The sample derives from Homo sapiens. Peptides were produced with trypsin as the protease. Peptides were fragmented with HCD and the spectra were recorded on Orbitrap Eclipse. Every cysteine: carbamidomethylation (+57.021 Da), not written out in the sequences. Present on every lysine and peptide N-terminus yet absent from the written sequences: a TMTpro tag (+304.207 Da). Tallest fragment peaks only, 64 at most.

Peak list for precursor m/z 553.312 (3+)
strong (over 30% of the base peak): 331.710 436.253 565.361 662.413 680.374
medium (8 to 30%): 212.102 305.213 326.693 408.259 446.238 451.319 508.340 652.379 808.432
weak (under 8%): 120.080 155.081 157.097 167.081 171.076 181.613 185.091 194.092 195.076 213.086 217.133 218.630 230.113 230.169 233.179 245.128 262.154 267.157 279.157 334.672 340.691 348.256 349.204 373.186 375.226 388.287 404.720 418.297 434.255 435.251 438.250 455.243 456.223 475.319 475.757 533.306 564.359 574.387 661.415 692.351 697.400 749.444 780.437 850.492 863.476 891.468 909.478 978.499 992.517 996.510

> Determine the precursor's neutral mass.
(m/z − 1.00728) × 3 = 1656.914 Da.

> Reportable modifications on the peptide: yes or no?
Nope.

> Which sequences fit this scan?
#1 MPFQTSPGGK | 99%

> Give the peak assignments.
immonium F	120.080
internal PG	155.081
internal SP-CO	157.097
internal SP-H2O	167.081
internal SP	185.091
internal PGG	212.102
internal PF-CO	217.133
internal QT	230.113
internal PF	245.128
cleaved tag	305.213
y4++	331.710
internal PFQ	373.186
y5++	375.226
a1	408.259
b1	436.253
y1	451.319
y2	508.340
b2	533.306
y3	565.361
a3	652.379
y4	662.413
b3	680.374
y5	749.444
a4	780.437
b4	808.432
y6	850.492
b5-H2O	891.468
b5	909.478
b6-H2O	978.499
b6	996.510

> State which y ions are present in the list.
y1, y2, y3, y4, y5 and y6.